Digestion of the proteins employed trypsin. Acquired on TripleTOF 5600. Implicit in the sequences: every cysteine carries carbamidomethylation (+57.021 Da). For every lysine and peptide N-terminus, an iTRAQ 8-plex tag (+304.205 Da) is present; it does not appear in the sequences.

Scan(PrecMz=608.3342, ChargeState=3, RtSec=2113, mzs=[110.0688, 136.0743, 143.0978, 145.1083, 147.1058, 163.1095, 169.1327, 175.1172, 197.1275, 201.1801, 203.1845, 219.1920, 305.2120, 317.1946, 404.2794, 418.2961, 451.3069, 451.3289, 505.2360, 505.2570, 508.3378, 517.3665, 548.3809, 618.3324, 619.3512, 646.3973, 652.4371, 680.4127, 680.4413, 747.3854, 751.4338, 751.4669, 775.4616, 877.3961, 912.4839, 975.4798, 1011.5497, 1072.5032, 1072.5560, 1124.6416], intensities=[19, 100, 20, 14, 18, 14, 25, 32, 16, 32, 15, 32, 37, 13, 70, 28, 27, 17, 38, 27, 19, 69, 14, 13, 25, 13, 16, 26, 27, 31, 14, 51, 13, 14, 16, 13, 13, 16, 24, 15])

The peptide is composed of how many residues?
Residues: 14.

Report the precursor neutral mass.
Result 1821.981 Da; calc: (m/z − 1.00728) × 3.

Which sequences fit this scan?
{"VLYAPVEEIGSEGR": "99%"}

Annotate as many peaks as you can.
[(175.1172, "y1"), (505.2360, "y5"), (618.3324, "y6"), (975.4798, "y9"), (404.2794, "b1"), (517.3665, "b2"), (680.4413, "b3"), (751.4669, "b4"), (652.4371, "a3"), (169.1327, "internal PV-CO"), (197.1275, "internal PV"), (136.0743, "immonium Y"), (305.2120, "cleaved tag")]